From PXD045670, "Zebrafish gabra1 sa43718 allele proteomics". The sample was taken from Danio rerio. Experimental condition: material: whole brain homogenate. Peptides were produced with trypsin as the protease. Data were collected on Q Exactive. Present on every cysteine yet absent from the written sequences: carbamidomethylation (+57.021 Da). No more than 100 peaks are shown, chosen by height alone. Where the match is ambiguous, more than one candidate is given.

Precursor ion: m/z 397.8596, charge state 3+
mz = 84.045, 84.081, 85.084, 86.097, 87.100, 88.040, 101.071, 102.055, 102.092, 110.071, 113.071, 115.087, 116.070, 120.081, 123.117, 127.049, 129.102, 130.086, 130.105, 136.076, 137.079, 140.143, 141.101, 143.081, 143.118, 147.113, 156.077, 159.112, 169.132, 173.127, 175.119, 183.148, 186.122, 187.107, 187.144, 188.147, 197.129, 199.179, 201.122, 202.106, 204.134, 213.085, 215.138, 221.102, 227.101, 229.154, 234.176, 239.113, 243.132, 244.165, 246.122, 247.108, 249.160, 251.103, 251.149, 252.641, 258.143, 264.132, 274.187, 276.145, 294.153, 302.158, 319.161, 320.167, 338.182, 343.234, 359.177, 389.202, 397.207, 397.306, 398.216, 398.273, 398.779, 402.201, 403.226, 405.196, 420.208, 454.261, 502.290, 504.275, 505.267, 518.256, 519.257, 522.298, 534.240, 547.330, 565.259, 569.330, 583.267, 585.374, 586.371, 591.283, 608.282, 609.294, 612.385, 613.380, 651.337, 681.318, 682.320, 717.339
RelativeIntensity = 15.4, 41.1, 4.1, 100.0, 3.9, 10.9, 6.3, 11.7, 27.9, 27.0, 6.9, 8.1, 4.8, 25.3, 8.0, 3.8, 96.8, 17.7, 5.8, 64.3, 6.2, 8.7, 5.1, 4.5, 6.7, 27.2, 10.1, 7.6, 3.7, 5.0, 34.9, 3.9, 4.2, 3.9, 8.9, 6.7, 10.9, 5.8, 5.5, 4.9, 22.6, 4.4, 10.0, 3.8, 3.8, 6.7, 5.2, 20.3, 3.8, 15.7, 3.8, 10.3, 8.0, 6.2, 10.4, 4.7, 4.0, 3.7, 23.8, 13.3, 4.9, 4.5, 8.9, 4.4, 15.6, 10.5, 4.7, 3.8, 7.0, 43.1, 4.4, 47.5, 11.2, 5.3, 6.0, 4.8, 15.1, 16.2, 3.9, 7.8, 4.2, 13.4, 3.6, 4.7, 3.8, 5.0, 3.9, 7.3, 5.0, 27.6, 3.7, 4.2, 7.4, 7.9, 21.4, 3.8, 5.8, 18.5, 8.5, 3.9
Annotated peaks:
* 147.113 = y1 +K
* 204.134 = y2 +G
* 319.161 = y3 +D
* 420.208 = y4 +T
* 583.267 = y5 +Y
* 239.113 = b2 +HT
* 338.182 = b3 +V
* 609.294 = b6 +VGD
* 129.102 = y1-H2O
* 130.086 = y1-NH3
* 186.122 = y2-H2O
* 187.107 = y2-NH3
* 402.201 = y4-H2O
* 565.259 = y5-H2O
* 221.102 = b2-H2O
* 591.283 = b6-H2O
* 84.081 = immonium K-NH3
* 88.040 = immonium D
* 110.071 = immonium H
* 136.076 = immonium Y
* 85.084 = immonium K-NH3+i
* 130.105 = y1-H2O+i
* 137.079 = immonium Y+i
* 320.167 = y3+i
Ranked matches:
* HTVVGDYTDGK (near certain)
PTMs: none; Elemental formula: C51H78N14O19; Calculated monoisotopic mass: 1190.5568 Da; Error: +0.2 ppm; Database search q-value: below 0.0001; From protein: Serotransferrin (tfa, B8JL43); Organism: Danio rerio; Measured neutral mass: 1190.557 Da